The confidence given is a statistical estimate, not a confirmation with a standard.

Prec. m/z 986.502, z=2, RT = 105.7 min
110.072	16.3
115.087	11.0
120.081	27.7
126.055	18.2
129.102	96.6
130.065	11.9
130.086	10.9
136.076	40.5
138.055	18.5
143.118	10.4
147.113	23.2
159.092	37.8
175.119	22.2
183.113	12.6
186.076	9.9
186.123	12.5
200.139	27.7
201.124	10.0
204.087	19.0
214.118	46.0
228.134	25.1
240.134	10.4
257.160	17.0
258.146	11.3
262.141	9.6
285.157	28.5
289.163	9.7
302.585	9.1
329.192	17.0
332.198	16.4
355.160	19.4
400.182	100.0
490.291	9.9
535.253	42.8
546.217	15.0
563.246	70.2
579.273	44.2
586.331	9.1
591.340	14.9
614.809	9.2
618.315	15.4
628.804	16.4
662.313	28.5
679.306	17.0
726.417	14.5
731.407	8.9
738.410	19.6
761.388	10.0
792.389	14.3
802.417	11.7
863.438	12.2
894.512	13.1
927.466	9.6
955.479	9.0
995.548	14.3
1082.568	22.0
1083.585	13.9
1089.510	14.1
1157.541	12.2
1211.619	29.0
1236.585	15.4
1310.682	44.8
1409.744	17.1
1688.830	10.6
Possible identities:
1. (cam)-VGADYVVESTGVFTTIEK - 70%
Fragment assignments:
110.072	16.3 <?>
115.087	11.0 <?>
120.081	27.7 <Imm-F>
126.055	18.2 <?>
129.102	96.6 <a_1+>
130.065	11.9 <?>
130.086	10.9 <y_1-NH3+>
136.076	40.5 <Imm-Y>
138.055	18.5 <?>
143.118	10.4 <?>
147.113	23.2 <y_1+>
159.092	37.8 <?>
175.119	22.2 <?>
183.113	12.6 <?>
186.076	9.9 <?>
186.123	12.5 <a_2+>
200.139	27.7 <?>
201.124	10.0 <?>
204.087	19.0 <?>
214.118	46.0 <b_2+>
228.134	25.1 <?>
240.134	10.4 <?>
257.160	17.0 <a_3+>
258.146	11.3 <y_2-H2O+>
262.141	9.6 <?>
285.157	28.5 <b_3+>
289.163	9.7 <?>
302.585	9.1 <?>
329.192	17.0 <?>
332.198	16.4 <?>
355.160	19.4 <?>
400.182	100.0 <b_4+>
490.291	9.9 <y_4+>
535.253	42.8 <a_5+>
546.217	15.0 <?>
563.246	70.2 <b_5+>
579.273	44.2 <?>
586.331	9.1 <?>
591.340	14.9 <y_5+>
614.809	9.2 <?>
618.315	15.4 <?>
628.804	16.4 <?>
662.313	28.5 <b_6+>
679.306	17.0 <?>
726.417	14.5 <?>
731.407	8.9 <?>
738.410	19.6 <y_6+>
761.388	10.0 <b_7+>
792.389	14.3 <?>
802.417	11.7 <?>
863.438	12.2 <?>
894.512	13.1 <?>
927.466	9.6 <?>
955.479	9.0 <?>
995.548	14.3 <y_9+>
1082.568	22.0 <y_10+>
1083.585	13.9 <?>
1089.510	14.1 <?>
1157.541	12.2 <?>
1211.619	29.0 <y_11+>
1236.585	15.4 <?>
1310.682	44.8 <y_12+>
1409.744	17.1 <y_13+>
1688.830	10.6 <?>

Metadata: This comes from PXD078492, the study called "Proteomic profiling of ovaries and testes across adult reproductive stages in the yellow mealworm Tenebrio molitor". The biological material was derived from Tenebrio molitor. Sample details: material: ovary; time: 1 days post-eclosion. Enzyme: trypsin. Fragment spectra were generated by HCD and measured on Q Exactive HF.